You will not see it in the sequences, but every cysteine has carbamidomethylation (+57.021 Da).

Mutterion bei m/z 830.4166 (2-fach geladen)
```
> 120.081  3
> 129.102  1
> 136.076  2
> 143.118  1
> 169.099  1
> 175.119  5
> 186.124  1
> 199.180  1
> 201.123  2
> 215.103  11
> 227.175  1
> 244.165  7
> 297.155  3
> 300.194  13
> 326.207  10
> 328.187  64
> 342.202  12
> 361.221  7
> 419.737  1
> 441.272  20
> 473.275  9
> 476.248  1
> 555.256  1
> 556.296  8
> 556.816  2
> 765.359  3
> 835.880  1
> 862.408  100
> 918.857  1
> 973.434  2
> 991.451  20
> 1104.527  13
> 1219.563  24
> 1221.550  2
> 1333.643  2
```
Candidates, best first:
1. [Formyl]-SVLIDLEPGTMDSVR	fair, 80%
2. S[Formyl]VLIDLEPGTMDSVR	speculative, 5%
Interpreted peaks for the leading candidate:
y8+ 862.408
b3+ 328.187
y11+ 1219.563
y9+ 991.451
b4+ 441.272
y10+ 1104.527
a3+ 300.194
internal LID 342.202
b2+ 215.103
b5+ 556.296
y3+ 361.221
y1+ 175.119
y7+ 765.359
y9-H2O+ 973.434
internal LI 227.175
y4+ 476.248
internal LI-CO 199.180

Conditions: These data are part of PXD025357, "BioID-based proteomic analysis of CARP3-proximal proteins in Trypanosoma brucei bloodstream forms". The biological source of the sample is Trypanosoma brucei. Recorded for this sample: material: cells; time: bloodstream form. Proteolytic enzyme: trypsin. Recorded on Q Exactive. Fragment peaks have been charge-reduced to 1+ wherever their charge could be determined.